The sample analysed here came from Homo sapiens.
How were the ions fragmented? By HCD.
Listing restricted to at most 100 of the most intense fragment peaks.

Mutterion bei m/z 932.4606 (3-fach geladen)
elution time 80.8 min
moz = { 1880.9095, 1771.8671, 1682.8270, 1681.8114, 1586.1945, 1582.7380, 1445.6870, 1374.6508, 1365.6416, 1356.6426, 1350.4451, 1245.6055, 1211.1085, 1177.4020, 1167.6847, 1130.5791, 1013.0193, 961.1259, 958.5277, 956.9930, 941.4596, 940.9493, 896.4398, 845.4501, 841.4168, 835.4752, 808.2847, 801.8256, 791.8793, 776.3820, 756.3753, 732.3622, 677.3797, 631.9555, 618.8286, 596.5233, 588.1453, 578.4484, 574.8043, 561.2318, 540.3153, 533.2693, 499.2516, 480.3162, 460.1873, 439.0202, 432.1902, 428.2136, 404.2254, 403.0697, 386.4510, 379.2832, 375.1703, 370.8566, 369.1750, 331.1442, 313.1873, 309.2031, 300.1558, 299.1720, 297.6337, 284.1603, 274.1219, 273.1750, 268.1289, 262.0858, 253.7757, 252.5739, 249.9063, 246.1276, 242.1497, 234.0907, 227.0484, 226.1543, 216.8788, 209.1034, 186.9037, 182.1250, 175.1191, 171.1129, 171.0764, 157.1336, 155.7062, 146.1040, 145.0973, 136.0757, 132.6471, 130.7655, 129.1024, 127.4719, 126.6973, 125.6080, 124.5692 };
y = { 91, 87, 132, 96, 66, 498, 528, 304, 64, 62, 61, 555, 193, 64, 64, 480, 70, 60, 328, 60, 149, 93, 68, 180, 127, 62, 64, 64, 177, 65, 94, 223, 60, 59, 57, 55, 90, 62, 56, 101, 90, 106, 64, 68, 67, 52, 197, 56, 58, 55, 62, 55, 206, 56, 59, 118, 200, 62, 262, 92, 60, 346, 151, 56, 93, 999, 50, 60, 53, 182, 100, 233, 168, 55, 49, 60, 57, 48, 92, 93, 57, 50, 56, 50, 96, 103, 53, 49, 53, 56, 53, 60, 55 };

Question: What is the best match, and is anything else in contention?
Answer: TC[Carbamidomethyl]LGELGAIAQVHAEN[Deamidated]GDIIAQEQTR - very high

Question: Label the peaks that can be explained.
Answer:
262.09 → b2
1245.61 → y11
1445.69 → y13
1582.74 → y14
1130.58 → y10
958.53 → y8
1374.65 → y12
300.16 → int LGE
234.09 → a2
732.36 → y6
375.17 → b3
313.19 → int IAQ
432.19 → b4
1211.11 → y23(2+)
246.13 → int C[Carbamidomethyl]L-CO
845.45 → y7
791.88 → y14(2+)
274.12 → int C[Carbamidomethyl]L
1682.83 → y15+i
841.42 → y15(2+)
331.14 → int C[Carbamidomethyl]LG
533.27 → y4
561.23 → b5
242.15 → int LGA
1681.81 → y15
171.11 → int LG
940.95 → y17(2+)
299.17 → int AQV
175.12 → y1
1880.91 → y17
896.44 → y16-H2O(2+)
460.19 → int C[Carbamidomethyl]LGE
1356.64 → y12-H2O
209.10 → int HA
404.23 → y3

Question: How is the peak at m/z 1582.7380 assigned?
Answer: m/z 1582.7380 is y14: the last 14 residues (HAENGDIIAQEQTR), charge 1+.

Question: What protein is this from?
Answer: Dihydropyrimidinase-related protein 3 (DPYSL3, Q14195), residues 186 to 211.

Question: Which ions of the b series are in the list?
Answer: b2, b3, b4 and b5.

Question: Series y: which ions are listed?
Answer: y1, y3, y4, y6, y7, y8, y10, y11, y12, y13, y14, y15, y17 and y23.